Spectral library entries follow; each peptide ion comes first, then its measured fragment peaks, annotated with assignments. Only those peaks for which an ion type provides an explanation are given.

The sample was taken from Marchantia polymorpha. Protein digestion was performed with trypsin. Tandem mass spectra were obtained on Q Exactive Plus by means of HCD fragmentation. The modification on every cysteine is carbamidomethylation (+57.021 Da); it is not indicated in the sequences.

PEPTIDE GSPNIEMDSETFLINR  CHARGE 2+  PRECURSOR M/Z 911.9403
* [1354.627, 100.0] y11
* [1225.585, 61.0] y10
* [839.905, 55.2] y14(2+)
* [1094.544, 42.2] y9
* [325.186, 37.5] PNI internal
* [979.518, 32.1] y8
* [175.119, 26.8] y1
* [289.161, 26.0] y2
* [1467.712, 25.8] y12
* [402.245, 19.3] y3
* [763.449, 18.9] y6
* [469.240, 17.7] b5
* [454.227, 17.1] PNIE internal
* [515.331, 15.0] y4
* [662.395, 14.0] y5
* [356.155, 13.8] b4
* [120.079, 13.2] F immonium
* [892.491, 13.0] y7
* [580.273, 10.9] b6-H2O
Certainty: 99%

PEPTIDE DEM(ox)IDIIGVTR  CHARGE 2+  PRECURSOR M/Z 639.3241
* [773.450, 100.0] y7
* [392.111, 56.4] b3
* [886.534, 53.3] y8
* [432.256, 50.8] y4
* [545.340, 49.2] y5
* [658.423, 37.9] y6
* [143.118, 29.4] IG-CO internal
* [245.076, 20.8] b2
* [607.323, 20.0] parent-CH4SO(2+)
* [217.082, 16.4] a2
* [175.119, 16.1] y1
* [374.101, 15.8] b3-H2O
* [276.166, 15.5] y2
* [233.131, 15.3] M(ox)I-CO internal
* [620.221, 14.9] b5
* [171.113, 13.3] IG internal
* [201.123, 13.2] VT internal
* [376.153, 11.5] M(ox)ID internal
* [969.574, 8.8] y9-CH4SO
* [261.126, 6.6] M(ox)I internal
* [1033.571, 6.2] y9
* [229.118, 6.0] ID internal
* [328.114, 5.7] b3-CH4SO
* [505.195, 5.6] b4
* [102.055, 5.3] E immonium
Certainty: 99%

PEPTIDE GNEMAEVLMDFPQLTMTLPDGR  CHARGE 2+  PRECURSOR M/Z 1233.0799
* [444.217, 100.0] y4
* [1228.629, 94.1] y11
* [232.139, 52.9] y2
* [1621.766, 49.8] y14
* [1734.844, 48.5] y15
* [1375.698, 48.0] y12
* [1490.727, 45.5] y13
* [890.425, 19.9] y8
* [658.351, 19.3] y6
* [827.360, 18.9] b8-NH3
* [714.272, 18.9] b7-NH3
* [301.113, 18.7] b3
* [789.387, 17.9] y7
* [557.305, 16.7] y5
* [731.298, 15.2] b7
* [632.239, 14.4] b6
* [615.204, 11.6] b6-NH3
* [844.374, 11.3] b8
* [486.161, 8.1] b5-NH3
* [503.188, 7.4] b5
* [175.117, 7.1] y1
* [432.153, 7.0] b4
* [332.125, 6.5] EMA internal
* [1090.444, 6.2] b10
* [415.127, 6.1] b4-NH3
* [172.071, 5.9] b2
* [1003.512, 5.9] y9
* [427.194, 5.6] y4-NH3
* [1211.604, 4.9] y11-NH3
* [226.117, 4.8] PQ internal
* [816.389, 4.7] a8
* [244.091, 4.6] NE internal
* [1962.957, 4.6] y17
* [211.144, 4.2] LP internal
Certainty: 99%

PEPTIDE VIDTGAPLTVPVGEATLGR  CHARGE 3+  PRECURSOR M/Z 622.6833
* [899.492, 100.0] y9
* [703.371, 58.4] y7
* [450.250, 43.3] y9(2+)
* [169.133, 36.8] VP-CO internal
* [185.164, 29.6] a2
* [294.180, 23.7] PLT-H2O internal
* [197.128, 18.2] VP internal
* [802.439, 18.2] y8
* [557.292, 17.0] b6
* [213.159, 13.0] b2
* [517.308, 12.2] y5
* [850.464, 10.1] b9-H2O
* [312.190, 9.1] PLT internal
* [345.139, 6.5] DTGA internal
* [646.355, 6.4] y6
* [446.272, 5.8] y4
* [411.260, 5.6] PLTV internal
* [211.144, 5.1] PL internal
* [868.475, 5.0] b9
* [183.149, 4.5] PL-CO internal
* [254.150, 4.2] PVG internal
* [529.296, 4.1] a6
* [328.185, 4.0] b3
* [1099.604, 3.8] y11
* [383.191, 3.7] PVGE internal
* [998.547, 3.6] y10
* [539.276, 3.5] b6-H2O
* [1309.758, 3.4] y13
* [767.424, 3.4] b8
* [232.139, 3.4] y2
* [499.783, 3.3] y10(2+)
* [274.102, 3.3] DTG internal
* [881.477, 3.2] y9-H2O
* [555.273, 3.1] PVGEAT internal
* [175.119, 2.9] y1
* [256.092, 2.7] DTG-H2O internal
* [654.340, 2.6] b7
* [949.524, 2.6] b10-H2O
* [345.225, 2.2] y3
* [454.229, 2.1] PVGEA internal
* [230.112, 2.1] TGA internal
* [655.369, 1.9] y13(2+)
* [429.235, 1.8] b4
* [441.245, 1.8] y9-H2O(2+)
Certainty: 99%